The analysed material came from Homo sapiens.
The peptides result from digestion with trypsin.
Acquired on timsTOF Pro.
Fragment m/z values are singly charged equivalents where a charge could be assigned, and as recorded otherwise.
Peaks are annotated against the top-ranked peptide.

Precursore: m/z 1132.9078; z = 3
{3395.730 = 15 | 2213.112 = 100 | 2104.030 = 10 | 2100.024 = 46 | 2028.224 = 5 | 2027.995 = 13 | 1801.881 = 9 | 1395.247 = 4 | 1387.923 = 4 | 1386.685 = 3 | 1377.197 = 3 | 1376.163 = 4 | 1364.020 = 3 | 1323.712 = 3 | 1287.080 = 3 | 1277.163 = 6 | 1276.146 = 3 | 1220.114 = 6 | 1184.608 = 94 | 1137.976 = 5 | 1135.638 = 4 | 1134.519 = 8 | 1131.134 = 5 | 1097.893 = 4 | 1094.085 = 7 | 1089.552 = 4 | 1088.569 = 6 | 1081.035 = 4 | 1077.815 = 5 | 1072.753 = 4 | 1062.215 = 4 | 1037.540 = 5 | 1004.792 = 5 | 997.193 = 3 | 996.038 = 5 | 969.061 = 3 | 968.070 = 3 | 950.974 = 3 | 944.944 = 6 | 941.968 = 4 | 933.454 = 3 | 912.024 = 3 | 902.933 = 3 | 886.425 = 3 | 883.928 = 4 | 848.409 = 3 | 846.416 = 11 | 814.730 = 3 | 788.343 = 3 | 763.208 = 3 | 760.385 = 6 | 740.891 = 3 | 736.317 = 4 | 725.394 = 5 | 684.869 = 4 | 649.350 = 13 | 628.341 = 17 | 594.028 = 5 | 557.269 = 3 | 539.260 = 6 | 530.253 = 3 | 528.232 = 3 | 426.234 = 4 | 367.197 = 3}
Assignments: 426.234 internal-PQIS, 628.341 y(5), 649.350 y(11)++, 684.869 y(12)++, 788.343 b(15)++, 846.416 y(7), 941.968 b(18)-H2O++, 950.974 b(18)++, 968.070 y(17)++, 1184.608 y(10), 1276.146 b(24)++, 2100.024 b(20), 2213.112 b(21)
Candidate peptides:
* C(cys)TATNAAGTTQSHVLLLVQALPQISMPQEVR (confidence 35%)
* anything else (confidence 65%)